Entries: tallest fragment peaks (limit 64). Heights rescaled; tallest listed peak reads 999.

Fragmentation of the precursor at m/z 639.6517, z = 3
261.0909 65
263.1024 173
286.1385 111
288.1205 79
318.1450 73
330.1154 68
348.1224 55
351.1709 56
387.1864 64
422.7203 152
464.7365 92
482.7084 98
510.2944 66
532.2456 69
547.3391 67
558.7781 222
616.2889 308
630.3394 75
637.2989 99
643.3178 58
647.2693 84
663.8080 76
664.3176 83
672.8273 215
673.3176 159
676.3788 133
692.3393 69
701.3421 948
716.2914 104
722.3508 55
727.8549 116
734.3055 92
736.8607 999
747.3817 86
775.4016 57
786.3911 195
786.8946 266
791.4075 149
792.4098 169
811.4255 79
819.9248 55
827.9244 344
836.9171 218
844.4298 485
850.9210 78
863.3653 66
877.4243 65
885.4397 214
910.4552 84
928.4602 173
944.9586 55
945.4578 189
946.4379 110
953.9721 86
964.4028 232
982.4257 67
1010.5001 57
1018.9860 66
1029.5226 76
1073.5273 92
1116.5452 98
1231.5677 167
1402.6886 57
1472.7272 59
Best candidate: FDANRPPFQPGSELWR
Confidence in the match: probable, 90%
PTMs: none
Precursor mass error: +0.2 ppm
Matched intensity: 31%
Bonds covered: 7 of 15
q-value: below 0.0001
Taxon: Myxococcus xanthus
Interpreted peaks:
- 263.1024: b2
- 351.1709: b6 2+
- 422.7203: y7 2+
- 701.3421: b6
- 747.3817: y6
- 792.4098: y13 2+
- 827.9244: y14 2+
- 844.4298: y7
- 885.4397: y15 2+
- 945.4578: b8
- 1073.5273: b9
Further peaks fit a co-eluting peptide: VADTMESFTVAGIDSTHDEMLRK (4+), giving b3 286.1385, b4 387.1864, y4 547.3391, b6 647.2693, y5 676.3788, b7 734.3055, y6 791.4075, b9 982.4257, y9 1116.5452, y10 1231.5677

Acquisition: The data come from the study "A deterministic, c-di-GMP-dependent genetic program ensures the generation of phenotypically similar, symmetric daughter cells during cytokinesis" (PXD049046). The sample material stems from Myxococcus xanthus. Sample conditions: material: cells; treatment: biotin 100 µM and cephalexin 35 µg/ml; time: 4 h; medium: 1% CTT liquid medium; extract: streptavidin enrichment of biotinylated proteins, on-bead tryptic digest. The peptides come from proteins digested with trypsin. The mass spectrometer used was Orbitrap Exploris 480, with HCD as the fragmentation method.